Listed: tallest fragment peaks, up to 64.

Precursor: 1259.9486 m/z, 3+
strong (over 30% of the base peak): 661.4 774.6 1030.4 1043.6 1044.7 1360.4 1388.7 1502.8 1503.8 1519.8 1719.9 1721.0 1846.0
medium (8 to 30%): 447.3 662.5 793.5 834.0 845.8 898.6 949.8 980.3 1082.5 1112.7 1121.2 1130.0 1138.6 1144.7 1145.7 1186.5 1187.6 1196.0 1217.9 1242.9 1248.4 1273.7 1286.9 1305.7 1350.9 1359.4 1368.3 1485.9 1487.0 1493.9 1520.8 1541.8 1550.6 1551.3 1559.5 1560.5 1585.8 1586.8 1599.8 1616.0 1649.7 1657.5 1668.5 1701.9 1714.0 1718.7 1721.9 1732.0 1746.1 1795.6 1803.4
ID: ATTGDGDDKNTTQTITVTLNDLNDETPTAITLTGNR
Certainty: very likely
Modified residues: none | Elemental formula: C154H257N45O65 | Mass error: +1.4 ppm | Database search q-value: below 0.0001 | Residues whose order the peaks leave open: A1-T2, T3-Q13, T14-I15, T16-V17, T18-D21, P27-A29, T31-L32, T33-R36
Fragment annotation:
1043.6  y10
1044.7  y10+i
1719.9  b17
661.4  y6
1502.8  y14
1503.8  y14+i
1721.0  b17+i
1519.8  b15
1030.4  y19^2
774.6  y7
1388.7  y13
1359.4  b26-H2O^2
1273.7  y12
447.3  y4
1368.3  b26^2
1803.4  y34^2
1305.7  b13
1559.5  b30^2
1616.0  y15
1520.8  b15+i
1138.6  b22^2
1701.9  b17-H2O
1144.7  y11
662.5  y6+i
1121.2  y21-H2O^2
1657.5  b32-H2O^2
1493.9  b29-H2O^2

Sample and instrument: The study's record names Bathymodiolus thermophilus and Bathymodiolus azoricus. Sample conditions: material: gill tissue. Digestion: trypsin. Low-resolution MS/MS; allow 0.5 m/z on fragment masses.